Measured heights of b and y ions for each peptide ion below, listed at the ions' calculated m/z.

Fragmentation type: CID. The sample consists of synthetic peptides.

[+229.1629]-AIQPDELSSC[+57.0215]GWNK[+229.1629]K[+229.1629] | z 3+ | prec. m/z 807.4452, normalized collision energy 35
301.207, 18 (b1)
367.270, 3 (y2++)
376.276, 11 (y1)
414.291, 23 (b2)
424.292, 3 (y3++)
517.332, 5 (y4++)
542.350, 43 (b3)
545.842, 7 (y5++)
625.858, 11 (y6++)
669.374, 12 (y7++)
712.890, 16 (y8++)
733.534, 9 (y2)
754.430, 34 (b5)
769.432, 16 (y9++)
833.953, 49 (y10++)
847.577, 13 (y3)
883.472, 17 (b6)
891.466, 3 (y11++)
939.993, 100 (y12++)
996.556, 16 (b7)
1004.022, 7 (y13++)
1023.030, 16 (b14++)
1033.656, 4 (y4)
1060.564, 28 (y14++)
1083.588, 4 (b8)
1090.677, 9 (y5)
1170.620, 3 (b9)
1250.708, 4 (y6)
1330.651, 2 (b10)
1337.740, 4 (y7)
1387.672, 3 (b11)
1424.772, 6 (y8)
1537.856, 1 (y9)
1573.752, 1 (b12)
1666.899, 1 (y10)
1878.978, 2 (y12)

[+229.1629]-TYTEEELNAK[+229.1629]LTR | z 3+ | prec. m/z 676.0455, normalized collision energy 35
276.167, 3 (y2)
331.218, 7 (b1)
373.758, 2 (y4++)
389.251, 7 (y3)
409.276, 7 (y5++)
466.298, 7 (y6++)
494.281, 11 (b2)
522.840, 100 (y7++)
587.361, 58 (y8++)
595.329, 11 (b3)
651.883, 59 (y9++)
716.404, 5 (y10++)
724.371, 36 (b4)
746.509, 6 (y4)
766.928, 24 (y11++)
817.546, 6 (y5)
819.443, 40 (b10++)
848.459, 48 (y12++)
853.414, 38 (b5)
875.985, 29 (b11++)
926.509, 73 (b12++)
931.589, 11 (y6)
982.457, 51 (b6)
1044.673, 4 (y7)
1095.541, 3 (b7)
1173.715, 2 (y8)
1209.584, 3 (b8)
1280.621, 4 (b9)
1302.758, 1 (y9)

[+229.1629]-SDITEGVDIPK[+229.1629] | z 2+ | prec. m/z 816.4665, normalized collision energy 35
317.202, 3 (b1)
376.276, 26 (y1)
432.229, 29 (b2)
473.328, 80 (y2)
545.313, 10 (b3)
586.413, 61 (y3)
646.361, 9 (b4)
701.440, 14 (y4)
775.404, 22 (b5)
800.508, 3 (y5)
832.425, 9 (b6)
857.529, 19 (y6)
931.493, 15 (b7)
986.572, 6 (y7)
1046.520, 100 (b8)
1087.620, 11 (y8)
1159.604, 44 (b9)
1200.704, 13 (y9)
1256.657, 1 (b10)
1315.731, 2 (y10)

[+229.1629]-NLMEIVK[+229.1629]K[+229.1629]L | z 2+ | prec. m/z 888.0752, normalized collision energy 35
344.213, 13 (b1)
457.297, 29 (b2)
473.347, 2 (y4++)
489.360, 11 (y2)
529.889, 10 (y5++)
588.338, 15 (b3)
594.410, 4 (y6++)
643.899, 31 (b7++)
659.930, 5 (y7++)
716.472, 11 (y8++)
717.380, 36 (b4)
822.528, 100 (b8++)
830.464, 27 (b5)
846.618, 28 (y3)
929.533, 15 (b6)
945.686, 26 (y4)
1058.770, 19 (y5)
1187.813, 17 (y6)
1286.791, 11 (b7)
1318.853, 22 (y7)
1431.937, 8 (y8)

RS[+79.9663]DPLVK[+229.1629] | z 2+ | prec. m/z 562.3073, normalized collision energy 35
324.107, 7 (b2)
325.139, 1 (b5++)
343.244, 1 (y4++)
374.673, 2 (b6++)
376.276, 100 (y1)
400.758, 2 (y5++)
439.134, 21 (b3)
475.344, 7 (y2)
484.257, 5 (y6++)
536.186, 4 (b4)
588.428, 3 (y3)
649.271, 3 (b5)
685.481, 70 (y4)
748.339, 10 (b6)
800.508, 6 (y5)
967.506, 5 (y6)